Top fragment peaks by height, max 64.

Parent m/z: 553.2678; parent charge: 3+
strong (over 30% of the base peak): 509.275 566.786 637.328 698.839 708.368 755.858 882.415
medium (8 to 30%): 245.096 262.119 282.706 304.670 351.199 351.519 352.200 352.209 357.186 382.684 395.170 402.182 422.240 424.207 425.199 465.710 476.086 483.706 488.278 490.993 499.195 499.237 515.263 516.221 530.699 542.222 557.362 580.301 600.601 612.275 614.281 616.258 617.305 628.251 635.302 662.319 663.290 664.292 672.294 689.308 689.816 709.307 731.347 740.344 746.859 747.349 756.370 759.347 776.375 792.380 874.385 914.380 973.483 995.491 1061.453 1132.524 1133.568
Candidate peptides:
1. FNYTHIC[+71.0371]AGASAFGK [99%]
Chemical formula: C75H108N20O21S
Theoretical neutral mass: 1656.7719 Da
Precursor mass error: +5.8 ppm
Intensity explained: 59%
Protein: Electron transfer flavoprotein subunit alpha, mitochondrial (ETFA, P13804)
Protein's organism: Homo sapiens
Measured neutral mass: 1656.782 Da
Specificity: one end was not made by the enzyme
Annotated peaks:
mz,ion
245.096,b2-NH3
262.119,b2
351.199,y3
352.200,int. THI
422.240,y4
425.199,int. HIC[+71.0371]
509.275,y5
515.263,int. YTHI
516.221,int. NYTH
566.786,y11^2+
580.301,y6
617.305,y12^2+
637.328,y7
663.290,b5
698.839,y13^2+
708.368,y8
746.859,y14-H2O^2+
755.858,y14^2+
759.347,b6-NH3
776.375,b6
882.415,y9
995.491,y10
1061.453,b9-NH3

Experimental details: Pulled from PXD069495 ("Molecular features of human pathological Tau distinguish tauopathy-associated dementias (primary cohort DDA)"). The sample comes from Homo sapiens. The peptides come from proteins digested with trypsin. The measurements were made on timsTOF Pro.